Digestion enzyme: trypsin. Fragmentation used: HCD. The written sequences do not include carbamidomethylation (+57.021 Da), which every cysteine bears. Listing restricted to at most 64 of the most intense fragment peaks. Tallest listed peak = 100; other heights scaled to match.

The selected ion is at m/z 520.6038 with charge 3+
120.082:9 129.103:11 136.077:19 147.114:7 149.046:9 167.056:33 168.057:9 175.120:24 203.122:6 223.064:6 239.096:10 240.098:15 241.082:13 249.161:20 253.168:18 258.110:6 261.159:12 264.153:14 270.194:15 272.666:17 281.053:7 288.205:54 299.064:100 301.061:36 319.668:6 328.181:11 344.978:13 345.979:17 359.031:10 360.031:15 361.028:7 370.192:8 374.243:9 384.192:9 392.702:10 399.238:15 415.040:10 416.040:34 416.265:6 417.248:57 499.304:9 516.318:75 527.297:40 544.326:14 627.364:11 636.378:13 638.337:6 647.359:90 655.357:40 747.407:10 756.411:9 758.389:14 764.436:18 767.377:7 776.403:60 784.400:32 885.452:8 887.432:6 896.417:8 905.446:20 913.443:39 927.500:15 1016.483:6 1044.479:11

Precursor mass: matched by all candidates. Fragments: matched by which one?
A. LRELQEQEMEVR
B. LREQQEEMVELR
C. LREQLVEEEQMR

Choice B (LREQQEEMVELR). Matched fragment ions of the b and y series: 3 for A, 17 for B and 5 for C.

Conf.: confident
Identified fragments:
175.120 y1
240.098 int. EQ-H2O
253.168 b2-NH3
258.110 int. EQ
264.153 b4 2+
270.194 b2
288.205 y2
319.668 b5-NH3 2+
328.181 b5 2+
384.192 b6-NH3 2+
392.702 b6 2+
399.238 b3
417.248 y3
499.304 a4
516.318 y4
527.297 b4
627.364 a5
647.359 y5
655.357 b5
758.389 y6-H2O
767.377 b6-NH3
776.403 y6
784.400 b6
885.452 a7
887.432 y7-H2O
896.417 b7-NH3
905.446 y7
913.443 b7
1016.483 y8-NH3
1044.479 b8